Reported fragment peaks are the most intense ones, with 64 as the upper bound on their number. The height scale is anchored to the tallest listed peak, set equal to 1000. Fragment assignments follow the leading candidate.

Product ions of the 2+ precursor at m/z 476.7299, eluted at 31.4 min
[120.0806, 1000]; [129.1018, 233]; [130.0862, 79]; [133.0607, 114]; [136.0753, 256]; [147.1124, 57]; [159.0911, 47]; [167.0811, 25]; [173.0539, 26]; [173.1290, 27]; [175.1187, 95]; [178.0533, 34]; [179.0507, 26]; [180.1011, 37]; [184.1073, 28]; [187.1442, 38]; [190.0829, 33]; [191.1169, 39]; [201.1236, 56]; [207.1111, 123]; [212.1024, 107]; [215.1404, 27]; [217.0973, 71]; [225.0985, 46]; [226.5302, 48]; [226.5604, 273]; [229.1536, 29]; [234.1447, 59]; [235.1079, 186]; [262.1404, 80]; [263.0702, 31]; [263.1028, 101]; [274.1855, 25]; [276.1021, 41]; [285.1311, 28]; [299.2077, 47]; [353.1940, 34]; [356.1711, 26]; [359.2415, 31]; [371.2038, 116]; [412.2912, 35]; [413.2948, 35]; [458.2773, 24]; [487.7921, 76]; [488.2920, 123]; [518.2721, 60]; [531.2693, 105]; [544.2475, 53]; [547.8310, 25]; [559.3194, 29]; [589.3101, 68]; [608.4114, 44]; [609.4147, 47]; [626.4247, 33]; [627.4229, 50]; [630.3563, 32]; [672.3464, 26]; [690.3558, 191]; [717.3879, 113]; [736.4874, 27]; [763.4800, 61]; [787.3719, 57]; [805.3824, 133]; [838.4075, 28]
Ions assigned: 147.1124 (y1) | 234.1447 (y2) | 371.2038 (y3) | 518.2721 (y4) | 589.3101 (y5) | 690.3558 (y6) | 805.3824 (y7) | 263.1028 (b2) | 129.1018 (y1-H2O) | 130.0862 (y1-NH3) | 353.1940 (y3-H2O) | 672.3464 (y6-H2O) | 787.3719 (y7-H2O) | 235.1079 (a2) | 225.0985 (internal HS) | 356.1711 (internal AFH) | 120.0806 (Imm-F)
Peptide: FDTAFHSK (prob. 0.99)
Elemental formula: C44H61N11O13 | Precursor error: +0.2 ppm | Explained intensity: 47% | Bonds covered: 7 of 7 | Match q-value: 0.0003 | Protein's organism: Fervidobacterium changbaicum | Measured neutral mass: 951.445 Da | Residues the ladder does not order: none

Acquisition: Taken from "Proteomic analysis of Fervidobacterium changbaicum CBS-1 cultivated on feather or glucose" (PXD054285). This one is from Fervidobacterium changbaicum. Sample conditions: strain: CBS-1; genome: CP026721. For digestion, trypsin was used. Instrument: Orbitrap Exploris 480.